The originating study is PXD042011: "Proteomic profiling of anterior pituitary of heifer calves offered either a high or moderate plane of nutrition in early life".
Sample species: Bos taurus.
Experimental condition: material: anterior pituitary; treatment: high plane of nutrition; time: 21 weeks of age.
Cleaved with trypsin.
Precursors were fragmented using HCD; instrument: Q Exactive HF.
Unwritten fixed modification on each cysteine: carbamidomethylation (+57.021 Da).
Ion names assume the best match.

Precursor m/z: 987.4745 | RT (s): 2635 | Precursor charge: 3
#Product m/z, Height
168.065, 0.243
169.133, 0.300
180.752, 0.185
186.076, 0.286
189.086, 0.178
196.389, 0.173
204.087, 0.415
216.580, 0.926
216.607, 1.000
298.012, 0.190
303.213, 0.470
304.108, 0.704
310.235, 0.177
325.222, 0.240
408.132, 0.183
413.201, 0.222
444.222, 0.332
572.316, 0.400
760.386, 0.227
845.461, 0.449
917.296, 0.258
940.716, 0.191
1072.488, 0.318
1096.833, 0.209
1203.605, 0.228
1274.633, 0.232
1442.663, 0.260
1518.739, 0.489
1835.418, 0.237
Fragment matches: 1518.739 y14; 303.213 y2; 845.461 y8; 572.316 y5; 444.222 internal QPFA; 1072.488 b10; 1442.663 b13; 325.222 internal PVK; 1274.633 y12; 1203.605 y11; 413.201 b4; 189.086 a2
What it could be:
1. SEPVKEEGSELEQPFAQETSSVGPDRK (highly likely)
PTMs: none | Formula: C125H198N34O49 | Error: -1.0 ppm | Share of listed intensity explained: 39% | Precursor neutral mass: 2959.402 Da